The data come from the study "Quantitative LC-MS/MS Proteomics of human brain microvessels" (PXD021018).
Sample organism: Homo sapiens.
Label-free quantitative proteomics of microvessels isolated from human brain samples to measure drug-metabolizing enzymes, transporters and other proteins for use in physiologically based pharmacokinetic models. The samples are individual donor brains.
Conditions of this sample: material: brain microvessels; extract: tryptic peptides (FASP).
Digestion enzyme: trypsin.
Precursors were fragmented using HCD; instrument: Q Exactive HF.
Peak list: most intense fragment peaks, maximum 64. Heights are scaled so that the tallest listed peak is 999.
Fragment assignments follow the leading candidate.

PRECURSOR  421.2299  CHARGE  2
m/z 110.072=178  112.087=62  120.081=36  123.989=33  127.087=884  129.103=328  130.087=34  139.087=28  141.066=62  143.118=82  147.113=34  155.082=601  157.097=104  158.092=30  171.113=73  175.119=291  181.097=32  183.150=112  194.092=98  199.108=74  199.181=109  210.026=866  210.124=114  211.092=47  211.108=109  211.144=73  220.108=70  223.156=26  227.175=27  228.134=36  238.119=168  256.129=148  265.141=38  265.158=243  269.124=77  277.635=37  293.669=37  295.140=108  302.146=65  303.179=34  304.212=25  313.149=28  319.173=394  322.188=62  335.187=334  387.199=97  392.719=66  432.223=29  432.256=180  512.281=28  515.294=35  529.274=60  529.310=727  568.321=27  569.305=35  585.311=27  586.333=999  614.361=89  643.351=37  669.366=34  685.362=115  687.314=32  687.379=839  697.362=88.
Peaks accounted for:
mz,ion
112.087,Imm-R-NH3
127.087,a_2
143.118,IG-CO internal
155.082,b_2
158.092,y_1-NH3
171.113,IG internal
175.119,y_1
181.097,PT-H2O internal
183.150,PI-CO internal
199.108,PT internal
211.144,PI internal
228.134,a_3
238.119,b_3-H2O
256.129,b_3
265.158,y_5^2
293.669,y_6^2
295.140,b_4-H2O
302.146,y_3-NH3
313.149,b_4
319.173,y_3
335.187,y_7-H2O^2
392.719,y_8^2
432.256,y_4
512.281,y_5-NH3
529.310,y_5
568.321,y_6-H2O
569.305,y_6-NH3
586.333,y_6
669.366,y_7-H2O
687.379,y_7
Sequences that fit:
* GPTGPIGSR [firm, 99%]
Mods: none
Chemical formula: C35H60N12O12
Theoretical neutral mass: 840.4454 Da
Explained intensity: 68%
Bonds covered: 7 of 8
Organism: Homo sapiens
Observed mass: 840.445 Da
Order taken from the database: G7-S8